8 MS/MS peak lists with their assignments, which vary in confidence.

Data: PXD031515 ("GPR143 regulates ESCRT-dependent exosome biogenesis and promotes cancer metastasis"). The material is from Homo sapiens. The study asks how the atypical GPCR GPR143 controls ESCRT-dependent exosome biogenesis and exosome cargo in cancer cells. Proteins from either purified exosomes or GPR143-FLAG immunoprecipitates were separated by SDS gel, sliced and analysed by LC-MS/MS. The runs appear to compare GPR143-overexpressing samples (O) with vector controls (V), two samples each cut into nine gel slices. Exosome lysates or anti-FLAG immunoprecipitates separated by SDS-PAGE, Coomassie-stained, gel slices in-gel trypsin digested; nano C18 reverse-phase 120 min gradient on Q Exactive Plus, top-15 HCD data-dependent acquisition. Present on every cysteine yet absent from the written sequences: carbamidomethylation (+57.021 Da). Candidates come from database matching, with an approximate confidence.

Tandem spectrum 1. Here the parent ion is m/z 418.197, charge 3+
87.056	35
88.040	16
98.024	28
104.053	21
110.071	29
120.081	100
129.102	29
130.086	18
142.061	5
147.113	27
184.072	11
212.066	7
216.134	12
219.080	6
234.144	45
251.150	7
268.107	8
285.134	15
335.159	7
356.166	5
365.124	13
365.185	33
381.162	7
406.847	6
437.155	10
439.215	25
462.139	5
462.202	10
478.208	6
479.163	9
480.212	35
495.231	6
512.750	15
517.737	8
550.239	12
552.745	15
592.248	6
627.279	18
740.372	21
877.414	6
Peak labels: no ion series assigned
Sequence: no peptide assigned
Neutral mass: 1251.569 Da

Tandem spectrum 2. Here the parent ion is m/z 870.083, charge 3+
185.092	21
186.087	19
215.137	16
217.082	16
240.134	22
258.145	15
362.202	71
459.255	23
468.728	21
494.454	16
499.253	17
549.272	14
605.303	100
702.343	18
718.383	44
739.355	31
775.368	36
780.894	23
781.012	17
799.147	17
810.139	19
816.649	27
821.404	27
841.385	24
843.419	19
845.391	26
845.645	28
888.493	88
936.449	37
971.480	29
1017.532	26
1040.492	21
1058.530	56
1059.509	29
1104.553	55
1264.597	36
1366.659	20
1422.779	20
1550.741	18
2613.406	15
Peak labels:
- 362.20: y3
- 605.30: y5
- 718.38: y6
- 888.49: y8
- 1017.53: y9
- 1104.55: y10
- 1264.60: y11
- 775.37: y14^2
- 186.09: b3
- 499.25: b6
- 843.42: b9
- 971.48: b10
- 258.15: y2-NH3
- 1040.49: b11-H2O
- 185.09: internal-SP
- 217.08: internal-DT
Sequence: GAGAELKDTQSPSTCSEGLLGWSQK at M+1 - confident
Modified residues: only the fixed ones; Elemental formula: C109H175N31O41S; Backbone bonds with an ion: 12 of 24; Organism: Homo sapiens; Neutral mass: 2607.227 Da (M+1 peak); Order not shown by the fragments: G1-G3, A4-L6, K7-T9, P12-T14, G18-L19, G21-W22, S23-K25

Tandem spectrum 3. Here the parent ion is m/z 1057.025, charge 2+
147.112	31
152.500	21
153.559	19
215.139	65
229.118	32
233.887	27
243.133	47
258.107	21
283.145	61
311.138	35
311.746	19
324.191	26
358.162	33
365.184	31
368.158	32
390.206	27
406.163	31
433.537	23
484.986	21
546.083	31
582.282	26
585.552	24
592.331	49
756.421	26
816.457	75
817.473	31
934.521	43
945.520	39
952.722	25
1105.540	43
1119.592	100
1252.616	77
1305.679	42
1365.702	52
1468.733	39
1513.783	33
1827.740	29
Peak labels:
- 147.11: y1
- 365.18: y3
- 816.46: y7
- 945.52: y8
- 1105.54: y9
- 1252.62: y10
- 1365.70: y11
- 243.13: b2
- 324.19: b3-H2O
- 582.28: b5-H2O
- 215.14: a2
- 358.16: internal-VEE
- 390.21: internal-EFL
- 406.16: internal-EEF
- 817.47: y7 13C
Sequence: EIVEEFLFCEPLQLSMK at M+1 - confident
Modified residues: only the fixed ones; Elemental formula: C96H150N20O29S2; Backbone bonds with an ion: 8 of 16; Organism: Homo sapiens; Neutral mass: 2112.035 Da (M+1 peak); Order not shown by the fragments: E1-I2, V3-F6, P11-L14, S15-M16

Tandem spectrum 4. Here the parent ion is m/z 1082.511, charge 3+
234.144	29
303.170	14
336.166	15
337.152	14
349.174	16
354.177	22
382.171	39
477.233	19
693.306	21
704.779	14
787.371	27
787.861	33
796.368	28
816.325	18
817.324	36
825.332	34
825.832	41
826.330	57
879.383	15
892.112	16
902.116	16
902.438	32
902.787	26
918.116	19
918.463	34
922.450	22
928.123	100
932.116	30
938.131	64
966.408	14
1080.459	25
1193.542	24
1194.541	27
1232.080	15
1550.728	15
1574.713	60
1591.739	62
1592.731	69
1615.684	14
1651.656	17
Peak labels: no ion series assigned
Sequence: none found
Neutral mass: 3244.511 Da

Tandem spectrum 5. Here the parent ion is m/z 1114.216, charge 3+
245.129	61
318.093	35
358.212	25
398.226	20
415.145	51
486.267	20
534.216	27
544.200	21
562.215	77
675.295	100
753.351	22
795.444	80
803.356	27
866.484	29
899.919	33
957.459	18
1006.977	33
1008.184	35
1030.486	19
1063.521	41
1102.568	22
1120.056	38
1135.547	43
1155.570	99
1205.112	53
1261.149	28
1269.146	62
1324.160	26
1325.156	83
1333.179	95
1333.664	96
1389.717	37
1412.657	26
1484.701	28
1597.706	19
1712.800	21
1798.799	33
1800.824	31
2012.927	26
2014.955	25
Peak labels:
- 1135.55: y9
- 1412.66: y11
- 1597.71: y13
- 1798.80: y15
- 899.92: y15^2
- 2012.93: y17
- 1006.98: y17^2
- 1063.52: y18^2
- 1120.06: y19^2
- 1155.57: y20^2
- 1205.11: y21^2
- 1269.15: y22^2
- 1333.18: y23^2
- 1389.72: y24^2
- 1008.18: y26^3
- 318.09: b3
- 415.15: b4
- 562.22: b5
- 675.30: b6
- 803.36: b7
- 1030.49: b9
- 1324.16: y23-H2O^2
- 544.20: b5-H2O
- 534.22: a5
- 245.13: internal-PF
- 358.21: internal-PFI
- 486.27: internal-PFIQ
- 1333.66: y23^2 13C
Sequence: SDDPFIQQVALLTLSNNANYSCNQETIRK at M+1 - confident
Modified residues: only the fixed ones; Elemental formula: C142H227N41O50S; Backbone bonds with an ion: 14 of 28; Organism: Homo sapiens; Neutral mass: 3339.626 Da (M+1 peak); Order not shown by the fragments: S1-D3, T13-L14, S15-N16, N17-A18, N19-Y20, S21-K29

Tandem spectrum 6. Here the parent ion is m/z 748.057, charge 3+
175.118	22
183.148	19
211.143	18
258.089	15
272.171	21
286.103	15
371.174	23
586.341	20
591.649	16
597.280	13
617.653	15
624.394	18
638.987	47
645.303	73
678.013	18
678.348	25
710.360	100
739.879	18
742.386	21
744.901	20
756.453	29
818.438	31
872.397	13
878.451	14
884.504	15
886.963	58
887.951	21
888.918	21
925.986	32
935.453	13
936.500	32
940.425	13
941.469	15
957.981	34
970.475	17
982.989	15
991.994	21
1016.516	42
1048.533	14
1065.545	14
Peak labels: no ion series assigned
Sequence: no confident match
Neutral mass: 2241.149 Da

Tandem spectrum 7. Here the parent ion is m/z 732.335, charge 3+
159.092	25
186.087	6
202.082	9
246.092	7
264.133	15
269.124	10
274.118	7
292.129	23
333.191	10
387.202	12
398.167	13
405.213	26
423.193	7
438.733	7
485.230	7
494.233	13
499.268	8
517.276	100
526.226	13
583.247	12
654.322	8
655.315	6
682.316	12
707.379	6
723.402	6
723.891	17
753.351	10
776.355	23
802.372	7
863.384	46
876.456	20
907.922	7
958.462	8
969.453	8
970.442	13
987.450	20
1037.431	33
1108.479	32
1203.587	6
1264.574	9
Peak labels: no ion series assigned
Sequence: unknown
Neutral mass: 2193.983 Da

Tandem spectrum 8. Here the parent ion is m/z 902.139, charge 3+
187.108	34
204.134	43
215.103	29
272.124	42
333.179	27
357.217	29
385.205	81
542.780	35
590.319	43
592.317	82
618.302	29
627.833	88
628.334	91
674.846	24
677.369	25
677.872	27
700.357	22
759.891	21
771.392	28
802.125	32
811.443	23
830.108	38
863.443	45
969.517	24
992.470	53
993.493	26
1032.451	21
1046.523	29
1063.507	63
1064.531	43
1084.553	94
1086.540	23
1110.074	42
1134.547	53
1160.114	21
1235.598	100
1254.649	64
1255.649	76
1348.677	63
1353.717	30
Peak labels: no ion series assigned
Sequence: no reliable match
Neutral mass: 2703.395 Da